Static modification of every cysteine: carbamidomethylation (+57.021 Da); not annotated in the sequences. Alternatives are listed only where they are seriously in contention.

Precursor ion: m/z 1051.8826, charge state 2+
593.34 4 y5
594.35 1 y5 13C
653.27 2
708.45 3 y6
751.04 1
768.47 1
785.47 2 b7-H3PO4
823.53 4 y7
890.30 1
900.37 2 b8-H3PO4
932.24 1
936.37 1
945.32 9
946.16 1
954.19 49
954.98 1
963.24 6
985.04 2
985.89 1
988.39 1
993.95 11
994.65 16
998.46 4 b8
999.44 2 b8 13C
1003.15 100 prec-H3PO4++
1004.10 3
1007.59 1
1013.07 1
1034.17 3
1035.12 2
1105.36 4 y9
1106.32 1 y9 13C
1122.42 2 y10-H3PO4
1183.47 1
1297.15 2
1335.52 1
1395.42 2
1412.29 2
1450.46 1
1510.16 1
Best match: KKNS(+79.97)DDDDS(+79.97)DDDFLASR (prob. 90%)
Modifications: phosphorylation on S4 and phosphorylation on S9; Formula: C77H121N23O42P2; Intensity explained: 50%; Bonds covered: 4 of 16; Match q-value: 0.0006

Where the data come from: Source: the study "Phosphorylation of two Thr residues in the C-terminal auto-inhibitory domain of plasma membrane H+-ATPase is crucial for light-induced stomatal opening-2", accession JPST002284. Sample: Arabidopsis thaliana. Phosphoproteome analysis of Arabidopsis guard cell protoplasts from wild type and phot1-5 phot2-1 mutant, kept under red light with or without a blue light pulse. The aim is to find which H+-ATPase sites are phosphorylated in response to blue light in a phototropin-dependent way. Sample conditions: material: guard cell protoplasts; extract: phosphopeptide enrichment (HAMMOC titania). Digestion was done with trypsin. Acquisition instrument: LTQ Orbitrap. Low-resolution MS/MS; allow 0.5 m/z on fragment masses.